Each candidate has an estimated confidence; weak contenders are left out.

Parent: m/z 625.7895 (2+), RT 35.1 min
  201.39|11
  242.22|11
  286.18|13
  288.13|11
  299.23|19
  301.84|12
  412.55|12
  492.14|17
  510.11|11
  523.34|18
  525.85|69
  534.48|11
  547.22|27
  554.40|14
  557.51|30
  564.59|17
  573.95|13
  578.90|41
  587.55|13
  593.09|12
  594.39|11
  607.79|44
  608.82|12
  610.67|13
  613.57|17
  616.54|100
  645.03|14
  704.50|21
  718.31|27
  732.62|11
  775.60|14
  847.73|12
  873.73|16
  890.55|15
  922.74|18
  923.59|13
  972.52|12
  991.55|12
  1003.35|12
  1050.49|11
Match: AEC(cam)DAFPEALK
How sure: high
Could also be: -
PTMs: carbamidomethylation on C3
Molecular formula: C54H83N13O19S
Theoretical neutral mass: 1249.5649 Da
Bond coverage: 6 of 10
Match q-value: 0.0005
Identified fragments: 201.39 b2, 242.22 y2-H2O, 525.85 y9(2+), 547.22 b5, 557.51 y5, 616.54 precursor-H2O(2+), 704.50 y6, 775.60 y7, 890.55 y8, 991.55 b9, 1050.49 y9

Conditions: Sampled organism(s): Verticillium longisporum. The sample: strain: Vl43; material: culture supernatant (exoproteome); medium: simulated xylem medium; time: 4 days in test medium after 4 days pre-culture. Proteolysis was carried out with trypsin. The spectra come from LTQ Orbitrap Velos, and fragmentation was by CID. Fragment m/z values are accurate only to about 0.5.